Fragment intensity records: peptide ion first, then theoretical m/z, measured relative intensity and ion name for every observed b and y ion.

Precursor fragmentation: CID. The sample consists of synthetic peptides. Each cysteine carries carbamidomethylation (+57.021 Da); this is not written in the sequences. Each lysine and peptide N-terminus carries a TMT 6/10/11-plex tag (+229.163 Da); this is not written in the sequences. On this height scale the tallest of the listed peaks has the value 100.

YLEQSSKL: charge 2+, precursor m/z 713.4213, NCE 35
393.234, 68 (b1)
489.360, 15 (y2)
506.318, 47 (b2)
576.392, 22 (y3)
635.360, 100 (b3)
647.874, 100 (b7 2+)
663.424, 55 (y4)
763.419, 36 (b4)
791.482, 71 (y5)
850.451, 22 (b5)
920.525, 80 (y6)
937.483, 12 (b6)
1033.609, 89 (y7)

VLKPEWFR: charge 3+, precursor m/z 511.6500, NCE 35
175.119, 23 (y1)
322.187, 3 (y2)
329.239, 15 (b1)
400.294, 81 (b3 2+)
442.323, 12 (b2)
448.820, 6 (b4 2+)
508.267, 10 (y3)
513.342, 2 (b5 2+)
546.314, 14 (y6 2+)
602.856, 45 (y7 2+)
606.381, 100 (b6 2+)
679.915, 72 (b7 2+)
734.362, 27 (y5)
799.581, 2 (b3)

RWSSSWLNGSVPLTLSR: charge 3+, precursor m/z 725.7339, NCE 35
343.713, 9 (y6 2+)
375.235, 4 (y3)
386.271, 2 (b1)
393.248, 1 (y7 2+)
417.227, 3 (b5 2+)
436.764, 2 (y8 2+)
465.274, 2 (y9 2+)
476.283, 7 (y4)
510.267, 16 (b6 2+)
522.296, 2 (y10 2+)
566.809, 25 (b7 2+)
572.351, 2 (b2)
578.838, 4 (y11 2+)
589.367, 6 (y5)
623.830, 18 (b8 2+)
652.341, 26 (b9 2+)
659.383, 10 (b3)
671.878, 6 (y12 2+)
686.420, 100 (y6)
695.857, 37 (b10 2+)
715.394, 7 (y13 2+)
745.391, 17 (b11 2+)
746.415, 4 (b4)
785.488, 12 (y7)
793.917, 7 (b12 2+)
802.426, 1 (y15 2+)
833.447, 5 (b5)
850.460, 13 (b13 2+)
872.520, 12 (y8)
895.465, 9 (y16 2+)
900.983, 12 (b14 2+)
929.541, 23 (y9)
957.525, 7 (b15 2+)
1001.041, 8 (b16 2+)
1019.526, 7 (b6)
1043.584, 16 (y10)
1132.610, 4 (b7)
1156.668, 3 (y11)
1390.707, 1 (b10)
1489.775, 3 (b11)

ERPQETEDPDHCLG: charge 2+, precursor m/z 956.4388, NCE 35
349.154, 1 (y3)
486.213, 14 (y4)
515.314, 2 (b2)
607.796, 10 (b8 2+)
698.293, 45 (y6)
699.286, 8 (y12 2+)
713.836, 14 (b10 2+)
740.425, 1 (b4)
782.365, 8 (b11 2+)
813.320, 3 (y7)
862.381, 8 (b12 2+)
869.468, 4 (b5)
918.923, 13 (b13 2+)
1043.410, 2 (y9)
1099.558, 6 (b7)
1214.585, 100 (b8)
1397.564, 3 (y12)
1426.665, 24 (b10)
1553.665, 1 (y13)
1563.724, 1 (b11)

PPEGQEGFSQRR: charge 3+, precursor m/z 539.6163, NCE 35
175.119, 10 (y1)
230.143, 19 (y3 2+)
273.659, 3 (y4 2+)
327.223, 3 (b1)
331.220, 1 (y2)
347.193, 3 (y5 2+)
375.704, 100 (y6 2+)
440.225, 5 (y7 2+)
459.279, 1 (y3)
504.254, 3 (y8 2+)
532.765, 42 (y9 2+)
546.311, 1 (y4)
553.318, 61 (b3)
597.286, 3 (y10 2+)
610.340, 15 (b4)
645.813, 28 (y11 2+)
693.379, 1 (y5)
721.865, 46 (b11 2+)
738.398, 22 (b5)
750.401, 7 (y6)
867.441, 30 (b6)
879.443, 1 (y7)
924.462, 11 (b7)
1071.531, 2 (b8)
1286.621, 1 (b10)